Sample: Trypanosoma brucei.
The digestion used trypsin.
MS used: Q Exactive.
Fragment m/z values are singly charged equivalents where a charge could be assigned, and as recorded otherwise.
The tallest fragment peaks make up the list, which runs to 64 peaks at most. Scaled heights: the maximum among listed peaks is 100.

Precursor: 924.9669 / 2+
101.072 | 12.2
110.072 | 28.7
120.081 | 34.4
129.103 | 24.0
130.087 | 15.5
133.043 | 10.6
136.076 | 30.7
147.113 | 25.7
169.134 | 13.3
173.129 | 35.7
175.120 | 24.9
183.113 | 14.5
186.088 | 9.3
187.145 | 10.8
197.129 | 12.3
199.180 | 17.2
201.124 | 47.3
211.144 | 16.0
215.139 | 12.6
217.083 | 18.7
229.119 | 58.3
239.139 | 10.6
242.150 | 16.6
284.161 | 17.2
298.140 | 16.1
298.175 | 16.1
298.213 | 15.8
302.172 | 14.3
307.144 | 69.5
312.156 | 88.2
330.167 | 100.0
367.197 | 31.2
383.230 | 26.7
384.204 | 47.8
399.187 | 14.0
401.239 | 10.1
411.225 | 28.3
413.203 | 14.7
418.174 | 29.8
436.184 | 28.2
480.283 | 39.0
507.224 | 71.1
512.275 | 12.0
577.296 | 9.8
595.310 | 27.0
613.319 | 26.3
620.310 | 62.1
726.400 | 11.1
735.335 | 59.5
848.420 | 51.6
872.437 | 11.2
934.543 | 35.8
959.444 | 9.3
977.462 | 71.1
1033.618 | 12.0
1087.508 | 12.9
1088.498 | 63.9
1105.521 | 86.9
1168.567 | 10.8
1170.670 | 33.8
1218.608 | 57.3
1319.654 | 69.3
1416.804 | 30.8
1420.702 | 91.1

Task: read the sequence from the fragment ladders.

Precursor (2+) at m/z 924.9669: neutral mass 1847.919 Da.

y ladder from the C-terminus, baseline water + proton = 19.018:
y1 147.113: +128.095 = K
y2 307.144: +160.031 = C(+57.02)
y3 436.184: +129.040 = E
y4 507.224: +71.040 = A
y5 620.310: +113.086 = L/I
y6 735.335: +115.025 = D
y7 848.420: +113.085 = L/I
y8 977.462: +129.042 = E
y9 1105.521: +128.059 = Q
y10 1218.608: +113.087 = L/I
y11 1319.654: +101.046 = T
y12 1420.702: +101.048 = T
Step from the last y ion to MH+: 428.22 = residues left unassigned

Here is the b series, read from the N-terminus and starting from a proton (1.007):
b2 229.119: +228.112 = tentatively D + L/I, or E + V, or M + P, order unknown
b3 330.167: +101.048 = T

Between the cleavages of b 330.167 and y 1420.702, by the precursor mass: 99.06 = V

What the steps support is <228.112>TVTTLQELDLAEC[Carbamidomethyl]K; they leave the rest open. Mass does not tell L from I, so L stands for either.

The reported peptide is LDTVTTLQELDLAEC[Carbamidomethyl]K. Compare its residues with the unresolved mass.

228.112 = LD (calculated 228.111)
Its calculated mass is 1847.919 Da, and the precursor gives 1847.919.

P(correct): 99%
Fragment assignments: b3 (330.167), y12 (1420.702), b3-H2O (312.156), y9 (1105.521), y4 (507.224), y8 (977.462), y2 (307.144), y11 (1319.654), y9-NH3 (1088.498), y5 (620.310), y6 (735.335), b2 (229.119), y10 (1218.608), y7 (848.420), a2 (201.124), y3-H2O (418.174), b4-H2O (411.225), y3 (436.184), b6-H2O (613.319), y1 (147.113), y1-H2O (129.103), internal DT (217.083), internal LQ (242.150), y1-NH3 (130.087), a3 (302.172), y9-H2O (1087.508), internal TL (215.139), internal TL-H2O (197.129), Imm-Q (101.072), b5-H2O (512.275), b7-H2O (726.400), internal TL-CO (187.145), Imm-C(cam) (133.043), y8-H2O (959.444)